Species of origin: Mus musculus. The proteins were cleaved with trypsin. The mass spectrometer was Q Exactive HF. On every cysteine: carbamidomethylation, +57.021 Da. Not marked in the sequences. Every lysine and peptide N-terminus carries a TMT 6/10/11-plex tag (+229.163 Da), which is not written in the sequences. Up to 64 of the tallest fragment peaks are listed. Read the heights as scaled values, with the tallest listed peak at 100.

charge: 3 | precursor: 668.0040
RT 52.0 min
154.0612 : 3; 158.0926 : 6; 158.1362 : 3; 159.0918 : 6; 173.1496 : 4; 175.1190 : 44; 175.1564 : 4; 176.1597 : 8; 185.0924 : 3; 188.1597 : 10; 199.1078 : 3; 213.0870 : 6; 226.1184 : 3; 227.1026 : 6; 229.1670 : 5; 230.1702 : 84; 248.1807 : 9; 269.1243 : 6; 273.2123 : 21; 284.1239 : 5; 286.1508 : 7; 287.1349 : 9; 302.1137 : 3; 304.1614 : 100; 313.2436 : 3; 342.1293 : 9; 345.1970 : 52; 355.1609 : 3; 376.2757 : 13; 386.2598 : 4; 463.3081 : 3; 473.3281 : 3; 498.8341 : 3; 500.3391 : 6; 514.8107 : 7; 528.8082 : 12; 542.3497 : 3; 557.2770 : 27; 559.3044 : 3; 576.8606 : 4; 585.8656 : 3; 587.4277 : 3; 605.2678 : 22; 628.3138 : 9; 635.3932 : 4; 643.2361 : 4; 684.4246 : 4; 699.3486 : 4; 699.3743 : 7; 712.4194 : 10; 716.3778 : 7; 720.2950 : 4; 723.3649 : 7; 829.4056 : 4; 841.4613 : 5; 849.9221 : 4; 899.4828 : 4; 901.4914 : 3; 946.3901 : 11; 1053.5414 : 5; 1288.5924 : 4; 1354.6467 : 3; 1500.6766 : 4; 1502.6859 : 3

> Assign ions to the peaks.
ion	m/z
y2+	304.1614
tag ion	230.1702
b1+	345.1970
y1+	175.1190
b3+	557.2770
y4+	605.2678
b6++	528.8082
y7+	946.3901
PDAAK internal	712.4194
y2-NH3+	287.1349
b4+	628.3138
PED internal	342.1293
y10++	723.3649
y2-H2O+	286.1508
b9++	699.3743
y1-NH3+	158.0926
PE internal	227.1026
Imm-W	159.0918
AAK internal	500.3391
PD internal	213.0870
PDA internal	284.1239
b11++	849.9221
y12++	829.4056
PEDWD internal	643.2361
y5+	720.2950
b5+	699.3486
PE-CO internal	199.1078
PDAA internal	355.1609
DW internal	302.1137
PD-CO internal	185.0924

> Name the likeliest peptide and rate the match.
DPDAAKPEDWDER
Probability: 99%
Other contenders: none

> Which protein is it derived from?
Calreticulin (Calr, P14211), residues 210 to 222.

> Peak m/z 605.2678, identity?
The ion y4+ gives the peak at m/z 605.2678; it corresponds to the last 4 residues (WDER), charge 1+.

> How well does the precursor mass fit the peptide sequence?
The theoretical value, m/z 668.0021, yields a relative error of +2.8 ppm.

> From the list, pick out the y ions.
y1, y2, y4, y5, y7, y10 and y12.